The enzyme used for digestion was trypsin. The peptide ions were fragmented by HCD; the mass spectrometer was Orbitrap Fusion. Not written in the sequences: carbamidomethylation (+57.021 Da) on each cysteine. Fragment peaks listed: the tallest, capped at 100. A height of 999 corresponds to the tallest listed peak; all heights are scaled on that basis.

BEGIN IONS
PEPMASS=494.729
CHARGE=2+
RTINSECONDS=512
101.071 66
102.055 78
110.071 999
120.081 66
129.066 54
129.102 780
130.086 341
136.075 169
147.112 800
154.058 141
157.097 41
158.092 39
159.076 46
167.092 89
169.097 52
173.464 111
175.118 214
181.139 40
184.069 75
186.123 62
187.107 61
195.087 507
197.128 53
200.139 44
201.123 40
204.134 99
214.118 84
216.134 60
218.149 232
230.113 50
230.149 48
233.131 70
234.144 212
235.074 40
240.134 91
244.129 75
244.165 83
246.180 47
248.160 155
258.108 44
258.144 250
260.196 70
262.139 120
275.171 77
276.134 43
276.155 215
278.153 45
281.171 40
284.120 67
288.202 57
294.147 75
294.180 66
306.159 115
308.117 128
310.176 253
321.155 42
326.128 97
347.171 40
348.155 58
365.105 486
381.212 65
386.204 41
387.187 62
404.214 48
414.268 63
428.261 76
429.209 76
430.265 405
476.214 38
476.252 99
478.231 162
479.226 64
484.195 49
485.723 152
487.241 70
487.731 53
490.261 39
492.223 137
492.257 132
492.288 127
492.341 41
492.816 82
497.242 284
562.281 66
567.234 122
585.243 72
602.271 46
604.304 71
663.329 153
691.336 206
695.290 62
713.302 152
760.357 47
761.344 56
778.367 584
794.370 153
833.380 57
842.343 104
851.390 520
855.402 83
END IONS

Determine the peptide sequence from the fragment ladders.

The precursor is at m/z 494.729, its charge is 2+, and its neutral mass is 987.443 Da.

The y series goes from the C-terminus, and its starting value is water plus a proton (19.018):
y1 147.112: +128.094 = K
y2 276.155: +129.043 = E
y3 404.214: +128.059 = Q
y5 562.281: +158.067 = perhaps A + S, or G + T (order unknown)
y6 663.329: +101.048 = T
y7 794.370: +131.041 = M
y8 851.390: +57.020 = G
Difference between MH+ and the last y ion: 137.06 = H

Stepping through the b ions from the N-terminus, beginning from a proton (1.007):
b2 195.087: +194.080 = perhaps G + H (order unknown)
b3 326.128: +131.041 = M
b5 484.195: +158.067 = perhaps A + S, or G + T (order unknown)
b6 585.243: +101.048 = T
b7 713.302: +128.059 = Q
b8 842.343: +129.041 = E
MH+ less water exceeds the last b ion by 128.10, corresponding to K

b 484.195 plus y 562.281 differs from the neutral mass plus two protons by 57.02 = G

The assignment is HGMTGTQEK, and calculation gives its mass as 987.444 Da.

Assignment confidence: 99%
Ions assigned: {"y1 +K": 147.112, "y2 +E": 276.155, "y3 +Q": 404.214, "y5 +GT": 562.281, "y6 +T": 663.329, "y7 +M": 794.370, "y8 +G": 851.390, "b2 +HG": 195.087, "b3 +M": 326.128, "b5 +TG": 484.195, "b6 +T": 585.243, "b7 +Q": 713.302, "b8 +E": 842.343, "y1-18": 129.102, "y1-17": 130.086, "y2-18": 258.144, "y3-18": 386.204, "y3-17": 387.187, "y4-18^2": 244.129, "y8-18": 833.380, "b3-18": 308.117, "b6-18": 567.234, "b6-18^2": 284.120, "b7-18": 695.290, "a2": 167.092, "precursor-18^2": 485.723, "imm Q": 101.071, "imm E": 102.055, "imm H": 110.071}